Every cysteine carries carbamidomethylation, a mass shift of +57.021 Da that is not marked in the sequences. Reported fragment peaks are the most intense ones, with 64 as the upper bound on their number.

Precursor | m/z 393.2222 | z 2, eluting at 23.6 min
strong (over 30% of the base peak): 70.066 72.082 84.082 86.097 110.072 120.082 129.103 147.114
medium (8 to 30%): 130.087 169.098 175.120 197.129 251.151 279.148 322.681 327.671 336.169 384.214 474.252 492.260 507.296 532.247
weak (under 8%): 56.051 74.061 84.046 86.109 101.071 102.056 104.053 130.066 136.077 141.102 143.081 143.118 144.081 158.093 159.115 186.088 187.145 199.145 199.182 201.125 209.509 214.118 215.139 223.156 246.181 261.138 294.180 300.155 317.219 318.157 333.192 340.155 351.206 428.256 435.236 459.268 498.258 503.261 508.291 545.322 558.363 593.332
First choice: [+27.9949]-IHGVGFK
Match probability: 0.90
Alternatives: none
Modified residues: formylation on the N-terminus | Elemental formula: C37H56N10O9 | Precursor error: +8.5 ppm | Bond coverage: 6 of 6 | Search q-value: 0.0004 | Source protein: Large ribosomal subunit protein eL31 (RPL31, P62899) | Position in protein: 33-39 | Taxon: Homo sapiens | Neutral mass: 784.430 Da | Stretches of unproven order: none
Assigned peaks: 147.114 y1, 294.180 y2, 351.206 y3, 507.296 y5, 322.681 y6++, 279.148 b2, 336.169 b3, 435.236 b4, 492.260 b5, 129.103 y1-H2O, 130.087 y1-NH3, 333.192 y3-H2O, 261.138 b2-H2O, 318.157 b3-H2O, 474.252 b5-H2O, 251.151 a2, 384.214 precursor-H2O++, 214.118 int. GVG, 72.082 imm V, 84.082 imm K-NH3, 86.097 imm L/I, 110.072 imm H, 120.082 imm F

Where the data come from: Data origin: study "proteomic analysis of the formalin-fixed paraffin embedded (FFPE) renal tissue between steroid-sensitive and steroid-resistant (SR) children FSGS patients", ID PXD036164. Organism: Homo sapiens. Sample details: material: kidney biopsy, formalin-fixed paraffin-embedded; clinical group: focal segmental glomerulosclerosis (children). The sample was digested using trypsin. These are HCD spectra acquired on Q Exactive HF.